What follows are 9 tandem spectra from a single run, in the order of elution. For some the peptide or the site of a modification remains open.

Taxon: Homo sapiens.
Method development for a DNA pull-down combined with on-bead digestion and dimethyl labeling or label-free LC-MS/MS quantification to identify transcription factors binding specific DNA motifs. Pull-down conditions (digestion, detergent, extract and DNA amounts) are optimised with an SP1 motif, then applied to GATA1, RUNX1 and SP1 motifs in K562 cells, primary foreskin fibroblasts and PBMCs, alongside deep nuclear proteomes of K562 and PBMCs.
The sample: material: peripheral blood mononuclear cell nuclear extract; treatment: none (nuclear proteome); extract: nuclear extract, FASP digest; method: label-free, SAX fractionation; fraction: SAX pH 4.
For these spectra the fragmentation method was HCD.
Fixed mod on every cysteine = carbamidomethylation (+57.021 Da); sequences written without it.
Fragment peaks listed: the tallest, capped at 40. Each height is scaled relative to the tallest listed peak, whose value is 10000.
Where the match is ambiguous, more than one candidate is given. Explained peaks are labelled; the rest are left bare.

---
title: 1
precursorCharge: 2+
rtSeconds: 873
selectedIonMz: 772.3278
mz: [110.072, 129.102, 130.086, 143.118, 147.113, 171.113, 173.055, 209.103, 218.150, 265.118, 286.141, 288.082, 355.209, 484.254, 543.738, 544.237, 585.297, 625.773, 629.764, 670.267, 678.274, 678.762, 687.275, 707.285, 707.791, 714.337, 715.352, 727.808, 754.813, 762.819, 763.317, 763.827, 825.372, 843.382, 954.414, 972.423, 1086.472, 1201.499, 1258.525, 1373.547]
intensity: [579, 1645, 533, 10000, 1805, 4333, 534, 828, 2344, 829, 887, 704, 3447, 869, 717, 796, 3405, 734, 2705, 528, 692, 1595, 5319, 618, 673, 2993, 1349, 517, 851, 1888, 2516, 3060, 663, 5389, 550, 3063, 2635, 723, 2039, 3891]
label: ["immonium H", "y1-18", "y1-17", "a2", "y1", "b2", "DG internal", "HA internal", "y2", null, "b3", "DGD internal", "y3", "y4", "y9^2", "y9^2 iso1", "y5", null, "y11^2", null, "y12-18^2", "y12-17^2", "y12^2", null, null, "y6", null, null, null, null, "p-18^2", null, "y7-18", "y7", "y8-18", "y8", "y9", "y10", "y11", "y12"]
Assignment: GIDGDNEEETEHAK
Match confidence: 99%

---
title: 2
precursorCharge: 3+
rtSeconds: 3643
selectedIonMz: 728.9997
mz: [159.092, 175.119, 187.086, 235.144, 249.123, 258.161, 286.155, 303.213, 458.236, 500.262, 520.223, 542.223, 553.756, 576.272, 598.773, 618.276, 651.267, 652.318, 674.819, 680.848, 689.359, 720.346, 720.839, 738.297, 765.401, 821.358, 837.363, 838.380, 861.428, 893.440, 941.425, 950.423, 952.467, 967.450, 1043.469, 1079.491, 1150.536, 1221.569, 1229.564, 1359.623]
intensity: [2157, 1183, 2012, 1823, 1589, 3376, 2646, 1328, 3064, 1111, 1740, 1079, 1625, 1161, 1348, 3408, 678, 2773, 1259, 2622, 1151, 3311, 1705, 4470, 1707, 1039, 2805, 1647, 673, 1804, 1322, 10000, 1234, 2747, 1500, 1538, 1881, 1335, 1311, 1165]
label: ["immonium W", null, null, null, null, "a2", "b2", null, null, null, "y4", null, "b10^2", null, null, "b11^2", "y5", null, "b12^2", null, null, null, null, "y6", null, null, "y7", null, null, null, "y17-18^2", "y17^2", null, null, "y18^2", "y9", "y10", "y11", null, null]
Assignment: VWSTSHEHAAELVSMDEEK
Match confidence: 99%

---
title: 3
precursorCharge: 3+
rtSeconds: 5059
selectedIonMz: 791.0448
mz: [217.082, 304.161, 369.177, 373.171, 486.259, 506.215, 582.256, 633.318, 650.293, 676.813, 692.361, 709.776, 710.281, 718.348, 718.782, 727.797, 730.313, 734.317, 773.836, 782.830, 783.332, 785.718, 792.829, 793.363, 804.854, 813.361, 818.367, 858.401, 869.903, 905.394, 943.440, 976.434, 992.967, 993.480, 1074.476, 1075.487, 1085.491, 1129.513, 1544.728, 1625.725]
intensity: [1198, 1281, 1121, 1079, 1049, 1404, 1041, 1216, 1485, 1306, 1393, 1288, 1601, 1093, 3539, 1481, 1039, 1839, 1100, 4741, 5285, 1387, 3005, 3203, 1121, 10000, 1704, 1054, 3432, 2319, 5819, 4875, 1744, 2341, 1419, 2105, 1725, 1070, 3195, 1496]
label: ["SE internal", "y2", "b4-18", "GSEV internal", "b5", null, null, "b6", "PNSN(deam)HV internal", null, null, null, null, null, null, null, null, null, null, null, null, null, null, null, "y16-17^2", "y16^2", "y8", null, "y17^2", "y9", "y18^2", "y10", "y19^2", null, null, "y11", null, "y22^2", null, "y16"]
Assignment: IGSEVFLPNSN(deam)HVASGAGEAEER
Match confidence: 45%
Alternative assignments: IGSEVFLPN(deam)SNHVASGAGEAEER (40%)

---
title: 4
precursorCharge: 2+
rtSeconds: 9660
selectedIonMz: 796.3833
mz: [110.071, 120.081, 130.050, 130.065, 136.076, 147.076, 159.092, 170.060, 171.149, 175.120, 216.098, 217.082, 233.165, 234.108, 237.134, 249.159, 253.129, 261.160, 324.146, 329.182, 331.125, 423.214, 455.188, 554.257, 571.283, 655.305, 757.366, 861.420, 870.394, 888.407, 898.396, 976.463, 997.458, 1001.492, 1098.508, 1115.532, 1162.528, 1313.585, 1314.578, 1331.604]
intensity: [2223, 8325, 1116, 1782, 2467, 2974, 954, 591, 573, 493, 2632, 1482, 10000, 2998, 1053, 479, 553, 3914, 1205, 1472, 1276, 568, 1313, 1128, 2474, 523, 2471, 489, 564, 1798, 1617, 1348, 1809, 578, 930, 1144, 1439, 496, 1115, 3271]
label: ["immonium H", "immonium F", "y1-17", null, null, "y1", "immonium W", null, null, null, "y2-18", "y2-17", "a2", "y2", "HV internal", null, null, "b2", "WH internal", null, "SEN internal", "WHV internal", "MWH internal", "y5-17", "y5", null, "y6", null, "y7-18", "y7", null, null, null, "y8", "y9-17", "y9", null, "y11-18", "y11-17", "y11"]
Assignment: FLSENLMWHVTSQ
Match confidence: 99%

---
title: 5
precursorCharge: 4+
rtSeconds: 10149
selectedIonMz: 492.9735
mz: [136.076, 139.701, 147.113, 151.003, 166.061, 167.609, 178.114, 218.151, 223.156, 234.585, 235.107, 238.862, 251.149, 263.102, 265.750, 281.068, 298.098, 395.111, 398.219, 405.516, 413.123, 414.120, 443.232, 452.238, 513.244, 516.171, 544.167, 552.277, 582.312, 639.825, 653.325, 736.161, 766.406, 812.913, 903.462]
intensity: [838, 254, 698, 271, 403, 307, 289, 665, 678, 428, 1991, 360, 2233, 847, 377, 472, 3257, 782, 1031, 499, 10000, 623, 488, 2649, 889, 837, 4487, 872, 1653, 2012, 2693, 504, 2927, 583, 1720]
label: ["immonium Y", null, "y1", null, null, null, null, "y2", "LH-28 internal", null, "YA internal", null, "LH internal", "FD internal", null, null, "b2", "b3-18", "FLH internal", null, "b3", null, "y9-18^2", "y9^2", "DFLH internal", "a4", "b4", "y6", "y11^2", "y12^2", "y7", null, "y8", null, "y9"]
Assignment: CHDMFDFLHLTGGGYAK
Match confidence: 99%

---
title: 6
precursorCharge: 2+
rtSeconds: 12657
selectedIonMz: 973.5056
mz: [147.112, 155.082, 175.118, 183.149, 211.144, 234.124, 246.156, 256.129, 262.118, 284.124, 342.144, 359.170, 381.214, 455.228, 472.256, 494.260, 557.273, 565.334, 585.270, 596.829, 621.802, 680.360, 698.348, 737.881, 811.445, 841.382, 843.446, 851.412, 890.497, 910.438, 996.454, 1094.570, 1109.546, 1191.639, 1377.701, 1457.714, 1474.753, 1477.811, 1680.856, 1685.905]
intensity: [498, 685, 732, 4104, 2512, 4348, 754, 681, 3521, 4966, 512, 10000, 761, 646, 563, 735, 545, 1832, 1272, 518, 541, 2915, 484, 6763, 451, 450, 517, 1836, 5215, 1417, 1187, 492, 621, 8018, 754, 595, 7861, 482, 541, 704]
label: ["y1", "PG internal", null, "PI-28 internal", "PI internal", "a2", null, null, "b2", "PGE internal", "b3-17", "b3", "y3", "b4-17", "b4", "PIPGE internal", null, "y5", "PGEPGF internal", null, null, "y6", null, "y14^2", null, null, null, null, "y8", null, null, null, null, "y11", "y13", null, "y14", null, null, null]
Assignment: NFPIPGEPGFPLN(deam)AIYAK
Match confidence: 99%

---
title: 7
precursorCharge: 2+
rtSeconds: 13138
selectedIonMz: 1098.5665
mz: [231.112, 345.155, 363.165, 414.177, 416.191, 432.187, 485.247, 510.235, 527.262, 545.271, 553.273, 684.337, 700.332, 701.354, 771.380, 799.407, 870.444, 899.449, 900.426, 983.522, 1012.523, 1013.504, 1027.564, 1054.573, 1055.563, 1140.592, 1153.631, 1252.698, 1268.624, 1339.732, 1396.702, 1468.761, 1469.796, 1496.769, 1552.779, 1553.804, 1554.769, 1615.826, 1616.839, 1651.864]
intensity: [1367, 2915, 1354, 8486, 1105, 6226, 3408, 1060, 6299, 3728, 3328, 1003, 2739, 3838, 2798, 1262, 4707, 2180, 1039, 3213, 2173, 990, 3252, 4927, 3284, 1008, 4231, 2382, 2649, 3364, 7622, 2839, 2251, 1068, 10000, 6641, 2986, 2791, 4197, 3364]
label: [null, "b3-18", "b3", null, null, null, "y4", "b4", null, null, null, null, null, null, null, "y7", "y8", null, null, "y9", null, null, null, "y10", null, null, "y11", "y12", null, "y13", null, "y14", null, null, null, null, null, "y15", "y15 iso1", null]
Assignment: FSQFAFESVVAIANSLHNSK
Match confidence: 90%

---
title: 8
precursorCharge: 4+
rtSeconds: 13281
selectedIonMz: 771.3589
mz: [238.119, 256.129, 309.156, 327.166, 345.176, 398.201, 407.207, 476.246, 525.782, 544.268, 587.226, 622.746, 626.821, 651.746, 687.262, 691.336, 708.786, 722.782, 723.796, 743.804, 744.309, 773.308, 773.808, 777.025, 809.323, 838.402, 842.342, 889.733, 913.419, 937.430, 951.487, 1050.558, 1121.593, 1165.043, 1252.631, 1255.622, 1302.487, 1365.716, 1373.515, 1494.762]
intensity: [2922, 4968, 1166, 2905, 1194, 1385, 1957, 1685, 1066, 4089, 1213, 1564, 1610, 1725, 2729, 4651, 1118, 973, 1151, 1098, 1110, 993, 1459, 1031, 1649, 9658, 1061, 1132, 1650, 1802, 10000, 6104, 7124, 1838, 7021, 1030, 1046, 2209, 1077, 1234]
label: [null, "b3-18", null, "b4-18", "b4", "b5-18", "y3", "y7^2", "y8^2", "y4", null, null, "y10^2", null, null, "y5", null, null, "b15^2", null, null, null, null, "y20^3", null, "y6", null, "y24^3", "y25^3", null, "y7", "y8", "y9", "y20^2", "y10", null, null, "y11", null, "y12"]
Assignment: ATTAAGSGHPTSCCSAAEIMAVLFFHTMR
Match confidence: 99%

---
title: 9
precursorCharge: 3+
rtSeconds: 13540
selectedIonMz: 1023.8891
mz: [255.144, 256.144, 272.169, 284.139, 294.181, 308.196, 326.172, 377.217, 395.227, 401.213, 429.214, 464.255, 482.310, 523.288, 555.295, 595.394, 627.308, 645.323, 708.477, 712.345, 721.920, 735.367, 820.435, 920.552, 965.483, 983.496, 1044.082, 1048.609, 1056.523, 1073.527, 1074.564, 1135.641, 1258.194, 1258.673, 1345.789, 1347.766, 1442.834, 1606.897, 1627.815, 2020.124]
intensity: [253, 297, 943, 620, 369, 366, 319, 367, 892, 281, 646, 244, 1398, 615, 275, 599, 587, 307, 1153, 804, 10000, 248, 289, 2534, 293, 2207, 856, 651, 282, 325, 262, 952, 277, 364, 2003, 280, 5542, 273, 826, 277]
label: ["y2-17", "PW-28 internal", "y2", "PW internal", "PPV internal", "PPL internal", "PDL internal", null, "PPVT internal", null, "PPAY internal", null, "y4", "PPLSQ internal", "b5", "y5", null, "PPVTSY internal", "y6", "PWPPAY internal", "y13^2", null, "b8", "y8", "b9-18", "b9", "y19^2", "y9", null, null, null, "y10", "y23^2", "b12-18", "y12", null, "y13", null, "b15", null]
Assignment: TVAPWPPAYPPVTSYPPLSQPDLLPIPR
Match confidence: 90%